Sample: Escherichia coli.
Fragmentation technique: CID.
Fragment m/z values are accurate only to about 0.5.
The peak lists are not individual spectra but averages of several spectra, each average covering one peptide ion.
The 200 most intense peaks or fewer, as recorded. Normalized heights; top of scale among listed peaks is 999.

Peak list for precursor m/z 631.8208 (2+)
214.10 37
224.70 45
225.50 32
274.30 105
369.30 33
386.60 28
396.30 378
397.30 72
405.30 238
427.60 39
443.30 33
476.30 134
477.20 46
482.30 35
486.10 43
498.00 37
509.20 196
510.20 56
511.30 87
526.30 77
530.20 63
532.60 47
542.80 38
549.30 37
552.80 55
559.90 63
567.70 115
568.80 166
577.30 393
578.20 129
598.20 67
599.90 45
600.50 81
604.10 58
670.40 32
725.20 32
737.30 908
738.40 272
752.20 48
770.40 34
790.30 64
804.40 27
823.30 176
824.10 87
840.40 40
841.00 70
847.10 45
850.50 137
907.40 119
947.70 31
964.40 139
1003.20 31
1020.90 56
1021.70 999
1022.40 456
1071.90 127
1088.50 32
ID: QIGGGLC(cam)TAMVR, confident, 99%
Molecular formula: C51H91N17O16S2 | Calculated mass: 1261.6271 Da | Protein match: Bacterial microcompartment shell protein EutM (eutM, P0ABF4) | Protein's organism: Escherichia coli | Order not shown by the fragments: none
Ions assigned:
- 274.30: y2
- 405.30: y3
- 476.30: y4
- 577.30: y5
- 737.30: y6
- 369.30: y6++
- 850.50: y7
- 907.40: y8
- 964.40: y9
- 1021.70: y10
- 511.30: y10++
- 567.70: y11++
- 526.30: b6
- 1088.50: b11
- 396.30: b5-NH3
- 509.20: b6-NH3
- 770.40: b8-NH3
- 840.40: b9-H2O
- 214.10: a2
- 397.30: b5-NH3 iso1
- 477.20: y4 iso1
- 510.20: b6-NH3 iso1
- 578.20: y5 iso1
- 738.40: y6 iso1